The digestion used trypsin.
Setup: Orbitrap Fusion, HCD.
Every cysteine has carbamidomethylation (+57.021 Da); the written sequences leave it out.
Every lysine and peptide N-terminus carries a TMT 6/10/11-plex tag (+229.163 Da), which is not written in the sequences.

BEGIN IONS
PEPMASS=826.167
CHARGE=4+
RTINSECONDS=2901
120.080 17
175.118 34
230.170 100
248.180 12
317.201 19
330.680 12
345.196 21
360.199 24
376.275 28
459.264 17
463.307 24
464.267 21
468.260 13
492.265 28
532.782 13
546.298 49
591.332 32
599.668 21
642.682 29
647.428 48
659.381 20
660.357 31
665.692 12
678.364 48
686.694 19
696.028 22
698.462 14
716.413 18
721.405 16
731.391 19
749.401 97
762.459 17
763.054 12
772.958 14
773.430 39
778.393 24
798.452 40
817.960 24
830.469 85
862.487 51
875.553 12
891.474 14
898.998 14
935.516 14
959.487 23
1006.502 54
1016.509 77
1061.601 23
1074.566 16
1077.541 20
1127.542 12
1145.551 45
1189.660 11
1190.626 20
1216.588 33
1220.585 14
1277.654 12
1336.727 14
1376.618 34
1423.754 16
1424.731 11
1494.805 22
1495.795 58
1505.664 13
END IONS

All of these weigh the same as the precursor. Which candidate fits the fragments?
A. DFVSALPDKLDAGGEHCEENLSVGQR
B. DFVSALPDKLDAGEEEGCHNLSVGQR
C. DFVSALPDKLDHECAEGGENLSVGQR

Option C: DFVSALPDKLDHECAEGGENLSVGQR. In terms of matched b and y ions, the counts are 17 for A, 18 for B and 27 for C.

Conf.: almost certain, 99%
What each peak is: 120.080 [Imm-F]; 175.118 [y1]; 230.170 [intact tag]; 317.201 [a1]; 345.196 [b1]; 360.199 [y3]; 459.264 [y4]; 464.267 [a2]; 492.265 [b2]; 546.298 [y5]; 591.332 [b3]; 599.668 [b12^3]; 642.682 [b13^3]; 659.381 [y6]; 660.357 [b4-H2O]; 678.364 [b4]; 696.028 [b14^3]; 716.413 [b9^2]; 721.405 [a5]; 731.391 [b5-H2O]; 749.401 [b5]; 772.958 [b10^2]; 773.430 [y7]; 798.452 [internal PDKLD]; 830.469 [b11^2]; 862.487 [b6]; 898.998 [b12^2]; 935.516 [internal PDKLDH]; 959.487 [y9]; 1016.509 [y10]; 1074.566 [b8]; 1127.542 [y11-H2O]; 1145.551 [y11]; 1216.588 [y12]; 1220.585 [y20^2]; 1376.618 [y13]; 1505.664 [y14]